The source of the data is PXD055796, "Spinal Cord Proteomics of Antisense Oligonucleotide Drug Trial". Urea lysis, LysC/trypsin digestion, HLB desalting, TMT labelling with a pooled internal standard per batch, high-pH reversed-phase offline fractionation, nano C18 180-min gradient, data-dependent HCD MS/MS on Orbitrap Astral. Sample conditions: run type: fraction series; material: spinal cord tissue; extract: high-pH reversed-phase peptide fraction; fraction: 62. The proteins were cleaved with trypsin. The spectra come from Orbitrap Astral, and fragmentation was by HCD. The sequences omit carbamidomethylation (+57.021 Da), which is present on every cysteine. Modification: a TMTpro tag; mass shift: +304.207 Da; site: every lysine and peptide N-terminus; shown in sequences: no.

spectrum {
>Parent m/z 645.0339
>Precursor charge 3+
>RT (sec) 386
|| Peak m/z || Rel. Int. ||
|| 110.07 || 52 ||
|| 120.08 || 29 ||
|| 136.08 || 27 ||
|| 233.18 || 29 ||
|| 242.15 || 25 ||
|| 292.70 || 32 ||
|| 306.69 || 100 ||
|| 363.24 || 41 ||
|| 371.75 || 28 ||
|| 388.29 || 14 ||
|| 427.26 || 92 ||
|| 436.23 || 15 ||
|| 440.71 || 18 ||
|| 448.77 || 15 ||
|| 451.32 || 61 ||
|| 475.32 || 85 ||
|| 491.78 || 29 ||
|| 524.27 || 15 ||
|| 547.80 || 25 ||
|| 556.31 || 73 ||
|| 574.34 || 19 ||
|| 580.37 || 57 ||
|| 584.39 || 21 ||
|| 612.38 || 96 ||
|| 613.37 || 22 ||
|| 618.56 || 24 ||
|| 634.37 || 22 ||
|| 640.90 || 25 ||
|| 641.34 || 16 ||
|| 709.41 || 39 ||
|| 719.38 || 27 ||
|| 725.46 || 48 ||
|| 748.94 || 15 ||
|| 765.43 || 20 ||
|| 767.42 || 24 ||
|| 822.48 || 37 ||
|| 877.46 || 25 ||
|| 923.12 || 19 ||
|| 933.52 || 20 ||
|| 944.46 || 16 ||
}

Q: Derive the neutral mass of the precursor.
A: 1932.080 Da; that is (m/z − 1.00728) times 3.

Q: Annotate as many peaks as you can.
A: {"imm. H": 110.07, "LQ internal": 242.15, "b3++": 306.69, "b4++": 363.24, "b5++": 427.26, "GHLQ internal": 436.23, "y1": 451.32, "b2": 475.32, "b6++": 491.78, "b7-NH3++": 547.80, "b7++": 556.31, "y2": 580.37, "a3": 584.39, "b3": 612.38, "y3": 709.41, "b4": 725.46, "y4": 822.48, "y5-H2O": 933.52}

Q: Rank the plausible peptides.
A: IGHLQEELEEK (99%)

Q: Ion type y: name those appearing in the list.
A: y1, y2, y3 and y4.

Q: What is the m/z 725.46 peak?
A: m/z 725.46 corresponds to b4, i.e. the first 4 residues (IGHL), charge 1+.

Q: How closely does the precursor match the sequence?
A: Computed m/z 645.0344, giving -0.8 ppm error.